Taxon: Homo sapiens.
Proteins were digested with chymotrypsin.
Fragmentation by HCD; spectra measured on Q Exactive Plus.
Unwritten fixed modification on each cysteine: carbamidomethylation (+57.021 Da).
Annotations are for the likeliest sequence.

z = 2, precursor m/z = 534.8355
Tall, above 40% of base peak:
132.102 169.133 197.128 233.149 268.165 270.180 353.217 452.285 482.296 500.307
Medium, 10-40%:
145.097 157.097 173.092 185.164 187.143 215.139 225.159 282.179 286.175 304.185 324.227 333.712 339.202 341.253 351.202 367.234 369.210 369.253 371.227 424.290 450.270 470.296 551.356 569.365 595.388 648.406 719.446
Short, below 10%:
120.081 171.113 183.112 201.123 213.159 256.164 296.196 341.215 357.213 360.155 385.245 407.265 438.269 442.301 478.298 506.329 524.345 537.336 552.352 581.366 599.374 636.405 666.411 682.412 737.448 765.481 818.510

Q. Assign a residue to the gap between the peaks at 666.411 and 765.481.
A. The observed gap, 99.070, agrees with the residue mass of valine (V), 99.068.

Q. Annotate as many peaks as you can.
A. y1 +L at 132.102, y2 +T at 233.149, y3 +A at 304.185, y5 +PV at 500.307, y6 +V at 599.374, b2 +VG at 157.097, b3 +L at 270.180, b5 +VT at 470.296, b6 +V at 569.365, b7 +P at 666.411, b8 +V at 765.481, y2-18 at 215.139, y3-18 at 286.175, y4-18 at 385.245, y5-18 at 482.296, y6-18 at 581.366, y7-18 at 682.412, b5-18 at 452.285, b6-18 at 551.356, b7-18 at 648.406, b9-18 at 818.510, a5 at 442.301, internal AT-28 at 145.097, internal VP-28 at 169.133, internal GL at 171.113, internal AT at 173.092, internal VT-18 at 183.112, internal LV-28 at 185.164, internal VP at 197.128, internal VT at 201.123, internal LV at 213.159, internal PVA at 268.165, internal VPV at 296.196, internal VPVA at 367.234, internal PVAT at 369.210, internal GLVT at 371.227

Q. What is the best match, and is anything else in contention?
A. VGLVTVPVATL
Match confidence: confident

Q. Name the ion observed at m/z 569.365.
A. m/z 569.365 corresponds to b6, i.e. the first 6 residues (VGLVTV), charge 1+.

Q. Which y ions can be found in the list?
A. y1, y2, y3, y5 and y6.

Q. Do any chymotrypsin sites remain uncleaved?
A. After L3; 1 in total.